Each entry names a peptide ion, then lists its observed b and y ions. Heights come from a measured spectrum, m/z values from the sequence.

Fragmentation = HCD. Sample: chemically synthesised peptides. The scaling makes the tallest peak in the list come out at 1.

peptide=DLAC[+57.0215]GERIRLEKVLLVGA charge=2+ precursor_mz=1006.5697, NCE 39
1. 229.118|1.000 = b2
2. 246.145|0.117 = y3
3. 300.155|0.367 = b3
4. 536.272|0.134 = b9^2
5. 657.335|0.300 = b11^2
6. 683.948|0.203 = y12^2
7. 721.383|0.987 = b12^2
8. 770.917|0.436 = b13^2
9. 802.351|0.179 = b7
10. 827.459|0.658 = b14^2
11. 884.001|0.625 = b15^2
12. 933.535|0.212 = b16^2
13. 949.056|0.926 = y17^2
14. 1313.663|0.215 = b11

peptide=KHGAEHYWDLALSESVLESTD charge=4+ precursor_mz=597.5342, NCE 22
1. 134.045|0.478 = y1
2. 235.092|0.389 = y2
3. 322.124|0.122 = y3
4. 451.167|0.050 = y4
5. 503.581|0.057 = b13^3
6. 564.251|0.239 = y5
7. 575.606|0.055 = b15^3
8. 619.291|0.205 = b10^2
9. 646.323|0.176 = b17^3
10. 654.810|1.000 = b11^2
11. 663.320|0.053 = y6
12. 689.337|0.258 = b18^3
13. 711.352|0.747 = b12^2
14. 718.348|0.179 = b19^3
15. 750.352|0.124 = y7
16. 754.868|0.235 = b13^2
17. 819.389|0.209 = b14^2
18. 862.905|0.214 = b15^2
19. 912.439|0.324 = b16^2
20. 968.981|0.136 = b17^2
21. 1033.503|0.047 = b18^2

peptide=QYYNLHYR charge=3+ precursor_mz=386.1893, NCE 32
1. 175.119|0.565 = y1
2. 238.124|0.456 = y3^2
3. 292.129|0.012 = b2
4. 294.666|0.195 = y4^2
5. 338.182|0.965 = y2
6. 351.688|0.223 = y5^2
7. 433.219|0.202 = y6^2
8. 475.241|1.000 = y3
9. 588.325|0.442 = y4
10. 702.368|0.408 = y5
11. 865.432|0.058 = y6

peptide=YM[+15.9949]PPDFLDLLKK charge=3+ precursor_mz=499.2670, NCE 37
1. 147.113|0.317 = y1
2. 275.208|0.456 = y2
3. 311.106|0.064 = b2
4. 388.292|0.260 = y3
5. 408.159|1.000 = b3
6. 501.376|0.239 = y4
7. 616.403|0.604 = y5
8. 620.238|0.405 = b5
9. 729.487|0.211 = y6
10. 767.307|0.184 = b6
11. 876.555|0.089 = y7
12. 1088.635|0.093 = y9